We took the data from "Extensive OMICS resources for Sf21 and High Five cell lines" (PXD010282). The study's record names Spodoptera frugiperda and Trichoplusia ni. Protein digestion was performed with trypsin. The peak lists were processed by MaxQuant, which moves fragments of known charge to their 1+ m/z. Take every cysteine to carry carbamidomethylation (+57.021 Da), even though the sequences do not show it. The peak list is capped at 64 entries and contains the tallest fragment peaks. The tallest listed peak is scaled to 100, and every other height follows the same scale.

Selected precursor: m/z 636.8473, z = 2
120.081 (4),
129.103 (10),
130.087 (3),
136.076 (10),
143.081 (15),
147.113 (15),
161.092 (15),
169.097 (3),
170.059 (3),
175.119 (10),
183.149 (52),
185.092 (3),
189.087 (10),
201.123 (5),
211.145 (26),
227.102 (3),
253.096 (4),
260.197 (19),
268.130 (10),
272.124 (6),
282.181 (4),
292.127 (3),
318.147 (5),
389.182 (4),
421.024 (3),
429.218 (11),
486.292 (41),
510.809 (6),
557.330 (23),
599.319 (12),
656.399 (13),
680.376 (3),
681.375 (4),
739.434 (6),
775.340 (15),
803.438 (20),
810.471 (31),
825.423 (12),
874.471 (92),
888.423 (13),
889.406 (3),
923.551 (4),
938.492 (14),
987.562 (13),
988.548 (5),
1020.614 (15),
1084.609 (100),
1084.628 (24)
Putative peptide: STPIAM[Oxidation]VAPELK [firm, 99%]
Elemental formula: C56H97N13O18S
Calculated monoisotopic mass: 1271.6795 Da
Mass error: +0.4 ppm
Matched intensity: 76%
Neutral mass: 1271.680 Da
Residues the ladder does not order: S1-T2, P9-E10
Fragment matches:
120.081 (4) unknown,
129.103 (10) y1-H2O,
130.087 (3) y1-NH3,
136.076 (10) unknown,
143.081 (15) unknown,
147.113 (15) y1,
161.092 (15) a2,
169.097 (3) internal-AP,
170.059 (3) unknown,
175.119 (10) unknown,
183.149 (52) internal-PI-CO,
185.092 (3) unknown,
189.087 (10) b2,
201.123 (5) unknown,
211.145 (26) internal-PI,
227.102 (3) internal-PE,
253.096 (4) unknown,
260.197 (19) y2,
268.130 (10) b3-H2O,
272.124 (6) unknown,
282.181 (4) internal-PIA,
292.127 (3) unknown,
318.147 (5) internal-AM[Oxidation]V,
389.182 (4) unknown,
421.024 (3) unknown,
429.218 (11) internal-PIAM[Oxidation],
486.292 (41) y4,
510.809 (6) unknown,
557.330 (23) y5,
599.319 (12) internal-PIAM[Oxidation]VA,
656.399 (13) y6,
680.376 (3) unknown,
681.375 (4) unknown,
739.434 (6) y7-CH4SO,
775.340 (15) unknown,
803.438 (20) y7,
810.471 (31) y8-CH4SO,
825.423 (12) unknown,
874.471 (92) y8,
888.423 (13) unknown,
889.406 (3) unknown,
923.551 (4) unknown,
938.492 (14) unknown,
987.562 (13) y9,
988.548 (5) unknown,
1020.614 (15) y10-CH4SO,
1084.609 (100) y10,
1084.628 (24) unknown